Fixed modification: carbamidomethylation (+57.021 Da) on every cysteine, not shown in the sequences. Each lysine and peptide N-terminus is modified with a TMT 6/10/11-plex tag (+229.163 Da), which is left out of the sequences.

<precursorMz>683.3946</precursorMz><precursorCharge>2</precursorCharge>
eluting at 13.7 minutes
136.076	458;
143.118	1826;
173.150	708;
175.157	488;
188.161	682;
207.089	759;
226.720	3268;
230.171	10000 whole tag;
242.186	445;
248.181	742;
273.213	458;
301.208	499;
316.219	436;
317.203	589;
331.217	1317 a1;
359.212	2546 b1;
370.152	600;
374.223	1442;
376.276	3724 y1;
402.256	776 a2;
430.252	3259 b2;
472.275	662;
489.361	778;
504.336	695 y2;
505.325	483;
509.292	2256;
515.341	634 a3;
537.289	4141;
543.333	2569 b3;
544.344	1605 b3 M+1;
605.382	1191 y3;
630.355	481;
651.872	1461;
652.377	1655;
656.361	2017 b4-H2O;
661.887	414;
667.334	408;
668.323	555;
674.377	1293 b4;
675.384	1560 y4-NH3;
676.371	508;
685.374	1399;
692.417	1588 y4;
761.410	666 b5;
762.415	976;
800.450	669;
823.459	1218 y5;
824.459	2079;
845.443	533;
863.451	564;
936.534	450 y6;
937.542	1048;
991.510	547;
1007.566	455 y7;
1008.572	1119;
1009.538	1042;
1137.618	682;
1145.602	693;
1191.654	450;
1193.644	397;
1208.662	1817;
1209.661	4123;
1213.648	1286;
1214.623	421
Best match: EAIMSTQK [strong, 90%]
Modified residues: only the fixed ones
Molecular formula: C53[13C]8H106N12[15N]2O18S
Precursor mass error: +0.5 ppm
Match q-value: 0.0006
Measured neutral mass: 1364.775 Da

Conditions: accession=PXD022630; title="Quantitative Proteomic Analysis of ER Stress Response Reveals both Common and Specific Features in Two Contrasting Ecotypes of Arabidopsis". The sample was obtained from Arabidopsis thaliana. Experimental condition: material: whole seedlings. Peptides were produced with trypsin as the protease. Instrument: Q Exactive; fragmentation: HCD.